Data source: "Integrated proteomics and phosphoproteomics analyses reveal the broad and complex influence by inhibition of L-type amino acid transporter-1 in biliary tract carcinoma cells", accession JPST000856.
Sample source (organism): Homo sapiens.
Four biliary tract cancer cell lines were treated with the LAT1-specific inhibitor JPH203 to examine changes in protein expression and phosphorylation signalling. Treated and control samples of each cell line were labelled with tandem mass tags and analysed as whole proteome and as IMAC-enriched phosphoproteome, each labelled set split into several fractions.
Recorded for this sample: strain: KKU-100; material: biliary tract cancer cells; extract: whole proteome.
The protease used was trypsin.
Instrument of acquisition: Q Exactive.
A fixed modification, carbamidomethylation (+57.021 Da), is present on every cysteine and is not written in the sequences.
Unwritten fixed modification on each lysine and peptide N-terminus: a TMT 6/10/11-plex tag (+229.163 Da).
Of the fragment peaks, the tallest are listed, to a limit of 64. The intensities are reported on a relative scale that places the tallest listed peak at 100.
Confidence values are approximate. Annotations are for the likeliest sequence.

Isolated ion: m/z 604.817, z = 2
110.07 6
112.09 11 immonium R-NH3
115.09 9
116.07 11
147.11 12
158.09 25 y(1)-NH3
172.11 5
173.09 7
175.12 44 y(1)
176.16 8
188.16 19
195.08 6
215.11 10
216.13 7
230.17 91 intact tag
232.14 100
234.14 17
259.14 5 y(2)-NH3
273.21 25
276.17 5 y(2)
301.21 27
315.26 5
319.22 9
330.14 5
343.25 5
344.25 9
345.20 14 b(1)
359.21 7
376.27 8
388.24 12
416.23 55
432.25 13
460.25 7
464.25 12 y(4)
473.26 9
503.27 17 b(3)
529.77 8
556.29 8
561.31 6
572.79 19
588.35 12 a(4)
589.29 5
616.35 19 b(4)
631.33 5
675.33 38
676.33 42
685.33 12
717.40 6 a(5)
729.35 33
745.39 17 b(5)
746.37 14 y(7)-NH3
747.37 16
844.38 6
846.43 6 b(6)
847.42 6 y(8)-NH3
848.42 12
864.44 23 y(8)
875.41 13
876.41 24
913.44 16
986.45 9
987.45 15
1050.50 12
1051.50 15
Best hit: DTGLETSTR
Estimated probability: 0.99
Modified residues: only the fixed ones
Molecular formula: C46[13C]4H86N13[15N]O20
Monoisotopic mass: 1207.6247 Da
Explained intensity: 31%
Backbone bonds with an ion: 7 of 8
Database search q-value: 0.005
Protein: Double-strand break repair protein MRE11 (MRE11, P49959)
Protein's organism: Homo sapiens
Cleavage: one end was not made by the enzyme